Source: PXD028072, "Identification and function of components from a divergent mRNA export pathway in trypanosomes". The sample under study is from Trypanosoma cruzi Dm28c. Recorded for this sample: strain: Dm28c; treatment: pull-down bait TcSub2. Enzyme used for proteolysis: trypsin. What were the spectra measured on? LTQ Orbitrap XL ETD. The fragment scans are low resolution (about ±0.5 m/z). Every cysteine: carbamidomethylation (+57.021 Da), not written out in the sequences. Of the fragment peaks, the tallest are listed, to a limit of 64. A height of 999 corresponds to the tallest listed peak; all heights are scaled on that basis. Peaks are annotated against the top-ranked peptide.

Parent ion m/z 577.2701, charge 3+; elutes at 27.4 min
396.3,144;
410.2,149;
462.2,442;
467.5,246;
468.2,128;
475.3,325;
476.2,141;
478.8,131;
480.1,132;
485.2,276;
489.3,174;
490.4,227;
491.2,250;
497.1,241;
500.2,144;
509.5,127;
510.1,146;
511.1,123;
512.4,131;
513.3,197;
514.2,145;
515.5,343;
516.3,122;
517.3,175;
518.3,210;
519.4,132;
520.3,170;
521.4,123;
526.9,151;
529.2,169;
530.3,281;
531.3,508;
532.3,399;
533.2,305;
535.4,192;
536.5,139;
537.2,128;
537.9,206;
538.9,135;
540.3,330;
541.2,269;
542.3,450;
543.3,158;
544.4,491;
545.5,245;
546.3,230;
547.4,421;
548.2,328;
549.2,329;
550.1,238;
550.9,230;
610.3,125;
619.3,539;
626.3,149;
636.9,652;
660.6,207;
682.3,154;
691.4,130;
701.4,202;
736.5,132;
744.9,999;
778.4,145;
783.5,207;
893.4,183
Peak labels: y4 (475.3), y6 +TD (691.4), y7 +S (778.4), y8 +D (893.4), y10++ +GH (544.4), y12++ +NA (636.9), y13++ +E (701.4), y14++ +S (744.9), b10++ (520.3), y4 isotope (476.2)
Putative peptide: QLSENAGHDSTDTLNK - almost certain
Molecular formula: C69H112N22O30 | Monoisotopic mass: 1728.7915 Da | Source protein: T-complex protein 1 subunit eta (TCDM_00106, V5C2S4) | Residues: 446-461 | Organism: Trypanosoma cruzi | Order taken from the database: Q1-L2, N5-A6, G7-H8, T11-D12, T13-K16